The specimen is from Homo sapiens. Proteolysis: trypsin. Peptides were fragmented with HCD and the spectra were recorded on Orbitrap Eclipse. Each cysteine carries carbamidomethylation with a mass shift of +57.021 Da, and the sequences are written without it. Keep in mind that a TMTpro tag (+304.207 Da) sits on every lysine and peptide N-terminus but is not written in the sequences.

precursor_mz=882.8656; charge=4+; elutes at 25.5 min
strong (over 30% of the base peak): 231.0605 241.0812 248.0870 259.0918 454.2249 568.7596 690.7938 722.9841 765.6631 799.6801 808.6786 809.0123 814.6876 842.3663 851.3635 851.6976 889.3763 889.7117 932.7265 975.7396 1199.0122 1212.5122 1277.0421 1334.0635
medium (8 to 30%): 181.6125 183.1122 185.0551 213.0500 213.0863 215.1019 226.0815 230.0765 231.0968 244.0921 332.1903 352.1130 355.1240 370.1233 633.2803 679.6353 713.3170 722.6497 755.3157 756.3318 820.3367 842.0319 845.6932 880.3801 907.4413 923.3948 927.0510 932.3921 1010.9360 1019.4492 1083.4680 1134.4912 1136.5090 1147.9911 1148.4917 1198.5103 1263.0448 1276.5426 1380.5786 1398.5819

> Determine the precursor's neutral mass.
3527.433 Da. Working: subtract the proton mass 1.00728 from the m/z, then multiply by 4.

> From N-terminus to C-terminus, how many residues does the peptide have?
26 residues.

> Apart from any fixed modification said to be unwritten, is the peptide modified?
Negative.

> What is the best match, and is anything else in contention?
SRDEDNDEDEERLEEEEQNEEEEVDN
Probability: 99%

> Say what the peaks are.
VD internal (215.1019), NE-H2O internal (226.0815), y2-H2O (230.0765), y2-NH3 (231.0605), EE-CO internal (231.0968), EE-H2O internal (241.0812), NE internal (244.0921), y2 (248.0870), EE internal (259.0918), b3^2+ (332.1903), b5^2+ (454.2249), b7^2+ (568.7596), b8^2+ (633.2803), b14^3+ (679.6353), b9^2+ (690.7938), b15^3+ (722.6497), b15^3+ isotope (722.9841), b10^2+ (755.3157), b16^3+ (765.6631), b17^3+ (808.6786), b17^3+ isotope (809.0123), b18^3+ (851.3635), b18^3+ isotope (851.6976), b19^3+ (889.3763), b19^3+ isotope (889.7117), b5 (907.4413), b20^3+ (932.3921), b20^3+ isotope (932.7265), b15^2+ (1083.4680), b7 (1136.5090), b16^2+ (1147.9911), b16^2+ isotope (1148.4917), b17^2+ (1212.5122), b18^2+ (1276.5426), b18^2+ isotope (1277.0421), b9 (1380.5786)

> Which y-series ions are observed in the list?
y2.

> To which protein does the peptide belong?
DNA polymerase epsilon subunit 3 (POLE3, Q9NRF9), residues 122 to 147.

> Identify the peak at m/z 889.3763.
The peak at m/z 889.3763 is b19^3+: the first 19 residues (SRDEDNDEDEERLEEEEQN), charge 3+.